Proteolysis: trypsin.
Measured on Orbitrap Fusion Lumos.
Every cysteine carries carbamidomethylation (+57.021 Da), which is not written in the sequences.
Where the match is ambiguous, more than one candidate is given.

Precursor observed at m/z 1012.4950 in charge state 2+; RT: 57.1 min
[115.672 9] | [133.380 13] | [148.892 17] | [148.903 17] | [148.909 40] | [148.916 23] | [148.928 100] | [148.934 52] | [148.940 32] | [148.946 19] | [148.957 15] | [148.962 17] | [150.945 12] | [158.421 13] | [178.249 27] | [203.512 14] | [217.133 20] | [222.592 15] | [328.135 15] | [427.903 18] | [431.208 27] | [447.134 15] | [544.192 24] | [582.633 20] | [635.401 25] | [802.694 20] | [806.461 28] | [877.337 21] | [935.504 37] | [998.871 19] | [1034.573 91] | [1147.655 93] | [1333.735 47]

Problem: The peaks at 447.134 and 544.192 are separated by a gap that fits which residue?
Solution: The match is proline (P): gap 97.058, residue mass 97.053.

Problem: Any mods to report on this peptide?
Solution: Modifications to report: none.

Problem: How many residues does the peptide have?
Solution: Peptide length = 17 residues.

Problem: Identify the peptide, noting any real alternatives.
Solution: DDTDPFWIVEGNPLLHR
Estimated probability: 0.99

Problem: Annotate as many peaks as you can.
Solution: 431.208 [int. PFW] | 447.134 [b(4)] | 544.192 [b(5)] | 635.401 [y(5)] | 806.461 [y(7)] | 877.337 [b(7)] | 935.504 [y(8)] | 1034.573 [y(9)] | 1147.655 [y(10)] | 1333.735 [y(11)]